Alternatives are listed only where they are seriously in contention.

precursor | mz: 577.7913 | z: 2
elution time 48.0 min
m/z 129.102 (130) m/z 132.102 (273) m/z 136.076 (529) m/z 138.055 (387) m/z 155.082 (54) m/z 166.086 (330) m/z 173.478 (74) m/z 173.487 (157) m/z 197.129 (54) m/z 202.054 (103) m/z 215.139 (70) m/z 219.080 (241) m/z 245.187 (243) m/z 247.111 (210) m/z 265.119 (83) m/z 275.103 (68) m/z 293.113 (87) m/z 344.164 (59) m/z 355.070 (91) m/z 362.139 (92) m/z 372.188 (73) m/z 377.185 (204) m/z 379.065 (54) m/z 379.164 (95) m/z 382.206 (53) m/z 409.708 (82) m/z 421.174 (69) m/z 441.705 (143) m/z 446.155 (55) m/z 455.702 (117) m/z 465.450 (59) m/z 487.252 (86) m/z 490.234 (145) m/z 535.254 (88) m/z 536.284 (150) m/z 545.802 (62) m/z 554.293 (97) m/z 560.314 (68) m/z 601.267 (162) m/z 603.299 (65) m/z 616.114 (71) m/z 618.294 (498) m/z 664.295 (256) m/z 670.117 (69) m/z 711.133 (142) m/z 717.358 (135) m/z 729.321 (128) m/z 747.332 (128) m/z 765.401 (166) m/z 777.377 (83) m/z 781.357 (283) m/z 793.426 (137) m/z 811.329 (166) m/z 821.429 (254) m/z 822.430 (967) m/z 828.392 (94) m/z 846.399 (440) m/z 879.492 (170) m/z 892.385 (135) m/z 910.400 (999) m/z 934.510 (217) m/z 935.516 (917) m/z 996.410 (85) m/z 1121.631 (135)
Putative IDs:
- VM[Oxidation]DKQYEIL, 99%
Molecular formula: C51H83N11O17S
Calculated monoisotopic mass: 1153.5689 Da
Precursor error: -0.7 ppm
Share of listed intensity explained: 38%
Source protein: D-aminoacyl-tRNA deacylase 1 (DTD1, Q8TEA8)
Position in protein: 67-75
Observed mass: 1153.568 Da
Residues the ladder does not order: V1-M2
Peaks accounted for: {"y1 +L": 132.102, "y2 +I": 245.187, "b2 +VM[Oxidation]": 247.111, "b3 +D": 362.139, "b4 +K": 490.234, "b5 +Q": 618.294, "b6 +Y": 781.357, "b7 +E": 910.400, "b7++": 455.702, "b5-CH4SO": 554.293, "b5-NH3": 601.267, "b6-CH4SO": 717.358, "b7-CH4SO": 846.399, "b7-H2O": 892.385, "int. DKQ": 372.188, "int. QYE": 421.174, "int. DKQY": 535.254, "Y immonium": 136.076}

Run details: Material from Homo sapiens was analysed. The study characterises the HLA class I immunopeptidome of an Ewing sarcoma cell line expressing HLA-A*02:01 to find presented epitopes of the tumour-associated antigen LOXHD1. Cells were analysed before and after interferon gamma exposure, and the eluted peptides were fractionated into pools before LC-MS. Protease treatment was omitted before the peptides were measured. Acquisition was done on Orbitrap Fusion.